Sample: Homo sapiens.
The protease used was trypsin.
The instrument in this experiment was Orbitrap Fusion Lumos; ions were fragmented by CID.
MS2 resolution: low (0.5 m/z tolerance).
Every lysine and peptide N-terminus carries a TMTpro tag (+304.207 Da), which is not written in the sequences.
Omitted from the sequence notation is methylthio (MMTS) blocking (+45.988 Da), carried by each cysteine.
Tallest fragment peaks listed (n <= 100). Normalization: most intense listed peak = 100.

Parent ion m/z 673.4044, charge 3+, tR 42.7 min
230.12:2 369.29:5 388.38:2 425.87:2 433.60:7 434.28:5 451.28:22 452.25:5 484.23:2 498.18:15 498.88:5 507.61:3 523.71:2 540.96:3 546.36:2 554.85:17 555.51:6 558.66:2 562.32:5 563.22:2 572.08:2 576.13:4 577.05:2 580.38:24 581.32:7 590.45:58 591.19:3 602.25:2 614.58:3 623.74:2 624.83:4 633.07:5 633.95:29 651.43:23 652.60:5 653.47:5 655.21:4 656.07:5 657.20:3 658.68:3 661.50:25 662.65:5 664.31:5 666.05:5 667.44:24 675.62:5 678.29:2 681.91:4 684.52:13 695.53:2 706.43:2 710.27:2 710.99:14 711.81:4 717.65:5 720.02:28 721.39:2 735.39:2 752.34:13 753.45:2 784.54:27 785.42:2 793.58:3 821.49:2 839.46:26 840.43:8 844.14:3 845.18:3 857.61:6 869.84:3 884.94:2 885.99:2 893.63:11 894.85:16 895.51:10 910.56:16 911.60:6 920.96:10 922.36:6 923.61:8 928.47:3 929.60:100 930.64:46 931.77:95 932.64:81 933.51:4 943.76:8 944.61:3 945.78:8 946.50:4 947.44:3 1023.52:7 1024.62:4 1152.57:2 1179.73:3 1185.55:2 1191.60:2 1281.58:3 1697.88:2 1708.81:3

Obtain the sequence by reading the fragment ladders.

The precursor is at m/z 673.4044, its charge is 3+, and its neutral mass is 2017.191 Da.

Start at 19.018 (water plus a proton) and follow the y series from the C-terminus:
y1 451.28: +432.26 = K(+304.21)
y2 580.38: +129.10 = E
y3 651.43: +71.05 = A
y4 752.34: +100.91 = T
y5 839.46: +87.12 = S
y6 910.56: +71.10 = A
y7 1023.52: +112.96 = L/I
y8 1152.57: +129.05 = E
How far from the last y ion to MH+? 865.63 = a gap that could be E + K(+304.21), after taking off the terminal +304.21

Combined: <gap 865.63>ELASTAEK. These steps give only the mass of each gap. Leu and Ile weigh the same, so both are written L.

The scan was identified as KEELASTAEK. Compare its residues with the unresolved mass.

865.63 Da is (+304.21)-K(+304.21)E, whose residues add up to 865.552.
Peptide mass: 2017.188 Da (calculated).

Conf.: 0.99
Peaks accounted for: b1++ = 369.29, y1 = 451.28, y1 iso1 = 452.25, b3++ = 498.18, b4++ = 554.85, y2-H2O = 562.32, y2-H2O iso1 = 563.22, y2 = 580.38, b5++ = 590.45, b6++ = 633.95, y3 = 651.43, y3 iso1 = 652.60, p-H2O+++ = 667.44, b7++ = 684.52, b8-H2O++ = 710.99, b8++ = 720.02, y4 = 752.34, y4 iso1 = 753.45, b9++ = 784.54, y5-H2O = 821.49, y5 = 839.46, y5 iso1 = 840.43, y6 = 910.56, y6 iso1 = 911.60, y7 = 1023.52, y7 iso1 = 1024.62, y8 = 1152.57, b5 = 1179.73